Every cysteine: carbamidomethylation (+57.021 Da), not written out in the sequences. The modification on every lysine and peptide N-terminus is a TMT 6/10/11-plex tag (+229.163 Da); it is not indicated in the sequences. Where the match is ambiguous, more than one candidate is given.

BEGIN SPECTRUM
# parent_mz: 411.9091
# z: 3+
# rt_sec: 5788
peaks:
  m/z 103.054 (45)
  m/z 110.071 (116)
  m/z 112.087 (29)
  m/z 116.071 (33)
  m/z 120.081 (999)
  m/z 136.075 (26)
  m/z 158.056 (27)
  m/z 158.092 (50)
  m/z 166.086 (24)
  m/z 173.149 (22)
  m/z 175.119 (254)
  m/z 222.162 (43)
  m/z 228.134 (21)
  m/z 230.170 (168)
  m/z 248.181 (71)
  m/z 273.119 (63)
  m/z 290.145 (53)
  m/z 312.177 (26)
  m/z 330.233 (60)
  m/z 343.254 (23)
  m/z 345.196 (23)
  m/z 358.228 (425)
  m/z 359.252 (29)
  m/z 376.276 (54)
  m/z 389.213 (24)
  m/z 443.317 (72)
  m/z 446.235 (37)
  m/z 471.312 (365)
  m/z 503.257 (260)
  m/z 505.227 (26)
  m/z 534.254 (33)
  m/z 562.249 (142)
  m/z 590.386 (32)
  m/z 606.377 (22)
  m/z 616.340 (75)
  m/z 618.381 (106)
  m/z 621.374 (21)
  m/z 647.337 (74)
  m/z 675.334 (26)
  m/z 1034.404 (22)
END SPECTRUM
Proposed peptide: QIFLGGVDR (99%)
Mods: only the fixed ones
Molecular formula: C53[13C]4H93N14[15N]O15
Monoisotopic mass: 1232.7080 Da
Mass error: -2.1 ppm
Bond coverage: 8 of 8
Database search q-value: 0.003
Source protein: ADP/ATP translocase 1 (Slc25a4, P48962)
Peak labels: 120.081 = immonium F, 358.228 = b1, 471.312 = b2, 503.257 = y5, 175.119 = y1, 230.170 = cleaved tag, 618.381 = b3, 616.340 = y6, 443.317 = a2, 273.119 = y2-NH3, 330.233 = a1, 290.145 = y2, 158.092 = y1-NH3, 446.235 = y4, 590.386 = a3, 112.087 = immonium R-NH3, 389.213 = y3, 228.134 = LGG internal

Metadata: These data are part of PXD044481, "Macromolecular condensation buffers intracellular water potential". Source species: Mus musculus. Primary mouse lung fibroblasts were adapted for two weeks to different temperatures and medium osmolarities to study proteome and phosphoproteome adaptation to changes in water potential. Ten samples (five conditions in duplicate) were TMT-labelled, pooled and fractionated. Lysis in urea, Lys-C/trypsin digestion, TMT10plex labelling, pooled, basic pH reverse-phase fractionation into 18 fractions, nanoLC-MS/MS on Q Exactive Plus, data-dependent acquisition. Conditions of this sample: material: primary lung fibroblasts; tmt channels: control, hypoosmotic, hyperosmotic, low temperature, high temperature (duplicates) mixed in one run. Protein cleavage by trypsin. Fragmentation used: HCD.